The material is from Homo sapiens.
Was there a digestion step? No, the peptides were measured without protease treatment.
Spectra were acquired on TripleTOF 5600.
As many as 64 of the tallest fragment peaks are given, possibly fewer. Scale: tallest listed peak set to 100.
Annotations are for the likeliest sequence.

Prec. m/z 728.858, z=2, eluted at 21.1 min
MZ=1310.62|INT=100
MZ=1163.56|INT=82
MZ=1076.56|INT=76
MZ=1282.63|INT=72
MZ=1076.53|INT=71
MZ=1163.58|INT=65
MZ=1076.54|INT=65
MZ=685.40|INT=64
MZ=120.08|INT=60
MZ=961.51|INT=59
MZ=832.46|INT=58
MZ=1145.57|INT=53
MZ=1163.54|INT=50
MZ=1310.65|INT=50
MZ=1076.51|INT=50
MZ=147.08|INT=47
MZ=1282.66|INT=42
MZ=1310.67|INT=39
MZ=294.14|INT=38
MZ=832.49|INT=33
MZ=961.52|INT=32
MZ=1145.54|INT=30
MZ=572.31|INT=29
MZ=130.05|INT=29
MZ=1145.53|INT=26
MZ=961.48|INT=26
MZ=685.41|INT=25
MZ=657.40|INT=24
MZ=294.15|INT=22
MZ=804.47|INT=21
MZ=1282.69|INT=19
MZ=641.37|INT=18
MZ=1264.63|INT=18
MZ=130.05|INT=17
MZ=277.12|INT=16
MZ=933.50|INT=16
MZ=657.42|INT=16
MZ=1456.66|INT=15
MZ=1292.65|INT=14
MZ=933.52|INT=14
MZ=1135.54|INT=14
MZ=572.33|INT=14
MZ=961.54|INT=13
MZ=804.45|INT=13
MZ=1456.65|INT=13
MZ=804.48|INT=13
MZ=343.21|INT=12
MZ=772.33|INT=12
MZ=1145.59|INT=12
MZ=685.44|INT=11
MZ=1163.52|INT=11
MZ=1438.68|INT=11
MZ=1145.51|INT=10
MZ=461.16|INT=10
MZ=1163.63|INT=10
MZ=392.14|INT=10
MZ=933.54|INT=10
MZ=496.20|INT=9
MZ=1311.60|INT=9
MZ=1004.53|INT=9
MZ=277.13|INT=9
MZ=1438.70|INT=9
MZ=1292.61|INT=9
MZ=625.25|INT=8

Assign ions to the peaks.
b10	1163.56
b9	1076.54
b6	685.40
imm F	120.08
b8	961.51
b7	832.46
b10-H2O	1145.57
b11	1310.65
y1	147.08
y2	294.14
b5	572.31
y1-NH3	130.05
y2-NH3	277.12
a8	933.52
b3	343.21
y6	772.33
y4	496.20
b11-H2O	1292.61
y5	625.25

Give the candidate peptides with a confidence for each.
VSRQTLFEDSFQ (very high)

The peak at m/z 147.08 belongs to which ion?
m/z 147.08 is labelled y1, which refers to the last residue (Q), charge 1+.